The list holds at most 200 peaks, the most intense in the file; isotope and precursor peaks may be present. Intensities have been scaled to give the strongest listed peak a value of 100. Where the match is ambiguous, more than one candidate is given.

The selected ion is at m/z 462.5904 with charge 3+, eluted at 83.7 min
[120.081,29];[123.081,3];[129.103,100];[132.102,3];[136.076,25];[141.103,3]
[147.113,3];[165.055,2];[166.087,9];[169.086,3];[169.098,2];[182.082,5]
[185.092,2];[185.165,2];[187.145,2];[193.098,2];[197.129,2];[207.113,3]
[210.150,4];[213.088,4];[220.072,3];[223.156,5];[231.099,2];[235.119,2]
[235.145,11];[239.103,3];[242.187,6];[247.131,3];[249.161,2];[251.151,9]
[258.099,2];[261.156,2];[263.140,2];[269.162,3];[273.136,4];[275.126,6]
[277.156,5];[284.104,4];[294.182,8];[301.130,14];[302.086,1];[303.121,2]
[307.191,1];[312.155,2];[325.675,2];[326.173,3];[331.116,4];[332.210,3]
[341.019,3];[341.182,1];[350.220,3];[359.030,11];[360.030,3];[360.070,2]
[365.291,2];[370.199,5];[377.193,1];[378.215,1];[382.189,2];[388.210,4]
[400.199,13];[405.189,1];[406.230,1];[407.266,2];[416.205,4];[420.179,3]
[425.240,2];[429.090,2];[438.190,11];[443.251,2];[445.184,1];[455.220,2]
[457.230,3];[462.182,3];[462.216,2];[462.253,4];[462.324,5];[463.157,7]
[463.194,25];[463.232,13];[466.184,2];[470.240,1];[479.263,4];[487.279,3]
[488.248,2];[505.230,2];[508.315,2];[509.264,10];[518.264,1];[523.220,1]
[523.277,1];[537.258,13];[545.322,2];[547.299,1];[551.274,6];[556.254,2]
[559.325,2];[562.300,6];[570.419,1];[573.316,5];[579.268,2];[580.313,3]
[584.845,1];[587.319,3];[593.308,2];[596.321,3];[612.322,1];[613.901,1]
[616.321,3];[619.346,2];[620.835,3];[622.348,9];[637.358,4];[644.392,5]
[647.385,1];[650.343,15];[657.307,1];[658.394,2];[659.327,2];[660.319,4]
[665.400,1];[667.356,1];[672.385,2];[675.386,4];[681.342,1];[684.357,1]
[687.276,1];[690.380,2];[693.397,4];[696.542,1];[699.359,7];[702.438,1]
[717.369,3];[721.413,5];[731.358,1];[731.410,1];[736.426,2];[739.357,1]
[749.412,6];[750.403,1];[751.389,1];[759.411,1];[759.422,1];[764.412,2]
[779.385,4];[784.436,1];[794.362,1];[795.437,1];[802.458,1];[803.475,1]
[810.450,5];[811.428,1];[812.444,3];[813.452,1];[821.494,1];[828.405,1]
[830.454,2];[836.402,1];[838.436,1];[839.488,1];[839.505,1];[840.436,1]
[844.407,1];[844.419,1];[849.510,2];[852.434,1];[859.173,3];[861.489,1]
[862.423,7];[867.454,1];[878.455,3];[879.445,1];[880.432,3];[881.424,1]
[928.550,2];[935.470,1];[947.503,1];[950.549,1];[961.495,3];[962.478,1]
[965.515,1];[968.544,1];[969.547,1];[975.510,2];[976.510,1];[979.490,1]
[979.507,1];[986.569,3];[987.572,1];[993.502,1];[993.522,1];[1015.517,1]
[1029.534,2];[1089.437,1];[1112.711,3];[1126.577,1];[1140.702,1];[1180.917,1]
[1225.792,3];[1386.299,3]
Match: VYHHLVETLKF
ID confidence: 99%
Chemical formula: C67H100N16O16
Monoisotopic mass: 1384.7503 Da
Intensity explained: 31%
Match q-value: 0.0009
Precursor neutral mass: 1384.749 Da
Residues the ladder does not order: V1-Y2
Ions assigned: 166.087 (y1), 294.182 (y2), 407.266 (y3), 508.315 (y4), 637.358 (y5), 736.426 (y6), 849.510 (y7), 986.569 (y8), 263.140 (b2), 400.199 (b3), 537.258 (b4), 650.343 (b5), 325.675 (b5^2), 749.412 (b6), 878.455 (b7), 979.507 (b8), 277.156 (y2-NH3), 619.346 (y5-H2O), 382.189 (b3-H2O), 961.495 (b8-H2O), 235.145 (a2), 509.264 (a4), 622.348 (a5), 721.413 (a6), 350.220 (int. HLV), 388.210 (int. HHL), 438.190 (int. YHH), 443.251 (int. LVET), 479.263 (int. HLVE), 487.279 (int. HHLV), 551.274 (int. YHHL), 120.081 (immonium F), 136.076 (immonium Y), 987.572 (y8 13C)

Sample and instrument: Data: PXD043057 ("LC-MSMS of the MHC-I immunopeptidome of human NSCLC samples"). The biological material was derived from Homo sapiens. The sample: material: lung tumor tissue; clinical group: non-small cell lung carcinoma; extract: MHC class I immunoprecipitation (W6/32), eluted peptides. Digestion enzyme: none used. Run on orbitrap.